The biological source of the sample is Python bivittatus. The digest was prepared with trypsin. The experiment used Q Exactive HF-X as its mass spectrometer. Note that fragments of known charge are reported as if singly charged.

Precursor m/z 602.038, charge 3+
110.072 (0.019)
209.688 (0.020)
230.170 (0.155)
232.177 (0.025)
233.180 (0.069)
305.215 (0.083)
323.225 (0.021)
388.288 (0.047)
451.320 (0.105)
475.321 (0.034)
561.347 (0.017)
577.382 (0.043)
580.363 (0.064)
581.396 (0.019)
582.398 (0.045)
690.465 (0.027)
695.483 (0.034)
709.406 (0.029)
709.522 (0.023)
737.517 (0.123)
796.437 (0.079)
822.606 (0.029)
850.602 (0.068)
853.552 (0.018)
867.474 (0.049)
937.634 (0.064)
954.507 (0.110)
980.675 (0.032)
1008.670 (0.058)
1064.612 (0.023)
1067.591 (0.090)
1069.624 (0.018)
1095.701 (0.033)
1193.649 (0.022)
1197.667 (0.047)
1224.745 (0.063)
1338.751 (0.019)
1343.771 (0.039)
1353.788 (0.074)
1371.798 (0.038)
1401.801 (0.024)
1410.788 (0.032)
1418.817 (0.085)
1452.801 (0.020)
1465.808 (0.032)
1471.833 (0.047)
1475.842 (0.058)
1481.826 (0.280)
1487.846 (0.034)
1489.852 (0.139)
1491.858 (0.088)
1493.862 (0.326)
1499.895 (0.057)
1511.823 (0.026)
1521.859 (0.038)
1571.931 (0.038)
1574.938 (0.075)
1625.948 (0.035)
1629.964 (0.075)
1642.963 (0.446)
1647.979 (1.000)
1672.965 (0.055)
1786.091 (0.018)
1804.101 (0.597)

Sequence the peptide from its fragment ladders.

Precursor m/z 602.038, charge 3+, neutral mass 1803.092 Da.

y ions: C-terminus first, starting mass water plus a proton (19.018):
y1 451.320: +432.302 = K(+304.21)
y2 580.363: +129.043 = E
y3 709.406: +129.043 = E
y4 796.437: +87.031 = S
y5 867.474: +71.037 = A
y6 954.507: +87.033 = S
y7 1067.591: +113.084 = L/I
MH+ minus the last y ion: 736.51 = K(+304.21) with the terminal +304.21

Here is the b series, read from the N-terminus and starting from a proton (1.007):
b1 737.517: +736.510 = K(+304.21) with the terminal +304.21
b2 850.602: +113.085 = L/I
b3 937.634: +87.032 = S
b4 1008.670: +71.036 = A
b5 1095.701: +87.031 = S
b6 1224.745: +129.044 = E
b7 1353.788: +129.043 = E
Beyond the last b ion, up to the whole peptide (MH+, less water): 432.30 = K(+304.21)

The peptide matched here is (+304.21)-K(+304.21)ISASEEK(+304.21); its mass is calculated as 1803.092 Da. Caveat: nothing in these steps tells L from I.

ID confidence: firm
Annotated peaks: y1 at 451.320, y2 at 580.363, y3 at 709.406, y4 at 796.437, y5 at 867.474, y6 at 954.507, y7 at 1067.591, b1 at 737.517, b2 at 850.602, b3 at 937.634, b4 at 1008.670, b5 at 1095.701, b6 at 1224.745, b7 at 1353.788, a1 at 709.522, a2 at 822.606, a4 at 980.675, parent at 1804.101, whole tag at 305.215